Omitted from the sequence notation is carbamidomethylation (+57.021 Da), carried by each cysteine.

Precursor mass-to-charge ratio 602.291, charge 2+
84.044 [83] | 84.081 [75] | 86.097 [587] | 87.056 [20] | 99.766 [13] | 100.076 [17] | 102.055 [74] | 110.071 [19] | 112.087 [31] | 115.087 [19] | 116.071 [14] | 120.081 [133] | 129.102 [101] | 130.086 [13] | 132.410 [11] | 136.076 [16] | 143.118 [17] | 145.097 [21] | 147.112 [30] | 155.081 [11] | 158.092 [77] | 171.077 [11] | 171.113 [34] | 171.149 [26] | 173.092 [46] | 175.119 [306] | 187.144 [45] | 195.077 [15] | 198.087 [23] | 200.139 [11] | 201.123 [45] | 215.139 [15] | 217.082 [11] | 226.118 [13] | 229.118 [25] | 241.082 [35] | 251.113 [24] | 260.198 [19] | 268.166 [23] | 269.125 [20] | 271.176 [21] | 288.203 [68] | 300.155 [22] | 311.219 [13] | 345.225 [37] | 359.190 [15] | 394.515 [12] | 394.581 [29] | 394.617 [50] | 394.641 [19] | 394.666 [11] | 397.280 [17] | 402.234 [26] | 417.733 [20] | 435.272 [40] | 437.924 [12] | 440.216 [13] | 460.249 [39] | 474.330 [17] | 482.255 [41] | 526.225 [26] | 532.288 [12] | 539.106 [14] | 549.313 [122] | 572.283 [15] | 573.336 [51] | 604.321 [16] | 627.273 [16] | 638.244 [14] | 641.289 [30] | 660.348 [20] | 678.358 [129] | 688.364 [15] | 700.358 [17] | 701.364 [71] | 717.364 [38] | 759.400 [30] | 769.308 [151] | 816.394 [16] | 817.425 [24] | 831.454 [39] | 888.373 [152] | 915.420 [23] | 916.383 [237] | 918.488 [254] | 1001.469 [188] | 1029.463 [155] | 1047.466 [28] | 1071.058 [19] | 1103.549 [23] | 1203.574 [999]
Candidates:
* [-17.0265]-QEERENFLR [near certain, 99%]
PTMs: cyclisation to pyroglutamate on the N-terminus
Molecular formula: C51H78N16O18
Share of listed intensity explained: 65%
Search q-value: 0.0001
Order taken from the database: Q1-E2
Peak identities:
1203.57 → prec
86.10 → imm L/I
175.12 → y1
916.38 → b7
1001.47 → a8
1029.46 → b8
769.31 → b6
120.08 → imm F
678.36 → y5
549.31 → y4
84.04 → a1
158.09 → y1-NH3
102.06 → imm E
288.20 → y2
482.26 → y7++
435.27 → y3
241.08 → b2
112.09 → imm R-NH3
526.23 → b4
817.43 → y6-NH3
271.18 → y2-NH3
417.73 → y6++
660.35 → y5-H2O
87.06 → imm N
638.24 → b5-NH3
532.29 → y4-NH3

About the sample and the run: The origin of the sample is Schistosoma mansoni. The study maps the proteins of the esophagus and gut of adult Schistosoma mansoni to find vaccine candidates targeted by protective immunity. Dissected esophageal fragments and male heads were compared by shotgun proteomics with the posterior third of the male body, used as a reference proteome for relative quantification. The sample: material: esophageal fragment; time: adult, 45 days after mouse infection. The peptides come from proteins digested with trypsin.